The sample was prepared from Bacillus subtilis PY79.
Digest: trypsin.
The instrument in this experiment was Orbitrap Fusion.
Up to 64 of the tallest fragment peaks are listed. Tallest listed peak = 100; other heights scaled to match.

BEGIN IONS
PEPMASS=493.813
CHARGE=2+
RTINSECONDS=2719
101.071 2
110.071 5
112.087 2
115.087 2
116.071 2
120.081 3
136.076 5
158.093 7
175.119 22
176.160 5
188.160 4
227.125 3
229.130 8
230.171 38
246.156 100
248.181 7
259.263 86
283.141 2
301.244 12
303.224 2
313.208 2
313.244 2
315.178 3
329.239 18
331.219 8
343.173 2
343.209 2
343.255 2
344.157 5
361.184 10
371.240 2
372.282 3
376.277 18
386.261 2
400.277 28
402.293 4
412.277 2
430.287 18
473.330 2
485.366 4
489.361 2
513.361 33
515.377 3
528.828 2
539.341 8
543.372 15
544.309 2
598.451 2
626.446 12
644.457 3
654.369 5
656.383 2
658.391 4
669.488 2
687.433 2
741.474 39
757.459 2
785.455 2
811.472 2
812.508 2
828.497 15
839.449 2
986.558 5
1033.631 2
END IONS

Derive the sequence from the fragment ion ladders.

Precursor m/z 493.813, charge 2+, neutral mass 985.611 Da.

y series, read from the C-terminus, starting from water plus a proton (19.018):
y1 175.119: +156.101 = R
y2 246.156: +71.037 = A
y3 361.184: +115.028 = a gap consistent with D
y ion 658.391: +297.207 = a stretch of undetermined residues
What remains between the final y ion and the whole peptide (MH+)? 328.23 = V with the terminal +229.16

b ladder (N-terminus first), start = proton (1.007):
b1 329.239: +328.232 = V with the terminal +229.16
b2 400.277: +71.038 = A
b3 513.361: +113.084 = L/I
b4 626.446: +113.085 = L/I
b5 741.474: +115.028 = a gap consistent with D
b6 812.508: +71.034 = A
Gap between the last b ion and the whole peptide (MH+, less water): 156.10 = R

Partial sequence: [TMT6plex]-VALL<115.028>AR. Read L as L or I.

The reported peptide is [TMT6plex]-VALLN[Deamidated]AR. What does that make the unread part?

115.028 Da is N[Deamidated], whose residues add up to 115.027.
The whole peptide comes to 985.612 Da, against 985.611 measured.

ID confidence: 99%
What each peak is:
ion	m/z
y1	175.119
y2	246.156
y3	361.184
y6	658.391
b1	329.239
b2	400.277
b3	513.361
b4	626.446
b5	741.474
b6	812.508
y1-NH3	158.093
y2-NH3	229.130
y3-H2O	343.173
y3-NH3	344.157
a1	301.244
a2	372.282
a3	485.366
a4	598.451
R-NH3 immonium	112.087
intact tag	230.171